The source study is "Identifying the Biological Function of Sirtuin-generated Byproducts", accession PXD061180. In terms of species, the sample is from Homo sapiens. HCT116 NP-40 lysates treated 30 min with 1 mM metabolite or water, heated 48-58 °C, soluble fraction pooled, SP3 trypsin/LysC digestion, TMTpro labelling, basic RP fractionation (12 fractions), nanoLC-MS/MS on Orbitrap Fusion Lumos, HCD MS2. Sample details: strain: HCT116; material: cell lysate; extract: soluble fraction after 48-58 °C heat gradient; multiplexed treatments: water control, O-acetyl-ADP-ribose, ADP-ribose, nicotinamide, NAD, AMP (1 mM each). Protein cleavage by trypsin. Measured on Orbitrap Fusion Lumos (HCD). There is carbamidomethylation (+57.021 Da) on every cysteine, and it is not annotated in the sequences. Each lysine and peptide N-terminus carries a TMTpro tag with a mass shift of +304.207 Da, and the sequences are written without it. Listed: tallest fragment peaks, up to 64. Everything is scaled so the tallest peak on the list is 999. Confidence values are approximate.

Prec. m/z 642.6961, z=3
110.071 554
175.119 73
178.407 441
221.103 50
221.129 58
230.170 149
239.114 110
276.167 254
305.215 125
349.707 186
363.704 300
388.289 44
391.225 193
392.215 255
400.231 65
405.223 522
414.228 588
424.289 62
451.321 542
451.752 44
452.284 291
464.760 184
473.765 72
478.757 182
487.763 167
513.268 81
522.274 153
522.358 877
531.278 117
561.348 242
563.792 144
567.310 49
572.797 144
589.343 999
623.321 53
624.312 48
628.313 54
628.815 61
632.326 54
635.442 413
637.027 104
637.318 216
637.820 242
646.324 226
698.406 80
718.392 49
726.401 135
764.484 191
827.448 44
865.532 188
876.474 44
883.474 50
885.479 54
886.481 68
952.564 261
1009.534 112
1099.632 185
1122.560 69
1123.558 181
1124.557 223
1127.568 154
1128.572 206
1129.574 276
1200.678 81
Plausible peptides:
- FHHTFSTEIAK | 99%
Cleavages seen: 10 of 10
Taxon: Homo sapiens
Neutral mass: 1925.066 Da
Stretches of unproven order: none
Labelled peaks: 451.321 [y1+] | 522.358 [y2+] | 635.442 [y3+] | 764.484 [y4+] | 865.532 [y5+] | 952.564 [y6+] | 1099.632 [y7+] | 1200.678 [y8+] | 452.284 [b1+] | 589.343 [b2+] | 726.401 [b3+] | 363.704 [b3++] | 827.448 [b4+] | 414.228 [b4++] | 487.763 [b5++] | 531.278 [b6++] | 646.324 [b8++] | 405.223 [b4-H2O++] | 478.757 [b5-H2O++] | 522.274 [b6-H2O++] | 572.797 [b7-H2O++] | 637.318 [b8-H2O++] | 424.289 [a1+] | 561.348 [a2+] | 698.406 [a3+] | 637.027 [p-NH3+++] | 221.103 [HT-H2O internal] | 239.114 [HT internal] | 110.071 [imm. H] | 305.215 [whole tag] | 637.820 [b8-H2O++ 13C]